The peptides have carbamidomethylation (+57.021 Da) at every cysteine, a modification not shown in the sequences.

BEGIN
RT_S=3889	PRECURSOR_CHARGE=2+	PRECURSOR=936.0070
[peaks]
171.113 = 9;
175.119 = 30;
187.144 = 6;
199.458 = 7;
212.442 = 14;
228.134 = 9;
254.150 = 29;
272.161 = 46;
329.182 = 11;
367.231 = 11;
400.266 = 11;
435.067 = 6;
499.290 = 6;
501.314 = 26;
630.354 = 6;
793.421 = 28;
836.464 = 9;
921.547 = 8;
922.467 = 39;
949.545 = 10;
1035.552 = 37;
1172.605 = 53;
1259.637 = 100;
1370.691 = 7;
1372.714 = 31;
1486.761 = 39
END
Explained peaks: 175.119 [y1 +R], 400.266 [y3 +PK], 501.314 [y4 +T], 630.354 [y5 +E], 793.421 [y6 +Y], 922.467 [y7 +E], 1035.552 [y8 +I], 1172.605 [y9 +H], 1259.637 [y10 +S], 1372.714 [y11 +I], 1486.761 [y12 +N], 171.113 [b2 +GI], 272.161 [b3 +T], 499.290 [b5 +IN], 836.464 [b8 +ISH], 949.545 [b9 +I], 1370.691 [b12 +EYE], 254.150 [b3-18], 367.231 [b4-18], 921.547 [a9], 228.134 [int. IN], 329.182 [int. TIN]
Top candidate: GITINISHIEYETPKR
ID confidence: confident, 99%
Competing matches: none found
Modified residues: none
Chemical formula: C83H135N23O26
Calculated mass: 1869.9949 Da
Precursor error: +2.4 ppm
Bonds covered: 13 of 15
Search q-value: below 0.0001
Source protein: Elongation factor Tu (tuf, A0ACD4B3X4)
Location: 63-78

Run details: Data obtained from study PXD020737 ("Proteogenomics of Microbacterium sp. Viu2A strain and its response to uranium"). Species of origin: Microbacterium sp. The peptides result from digestion with trypsin. The spectra were recorded on Q Exactive HF.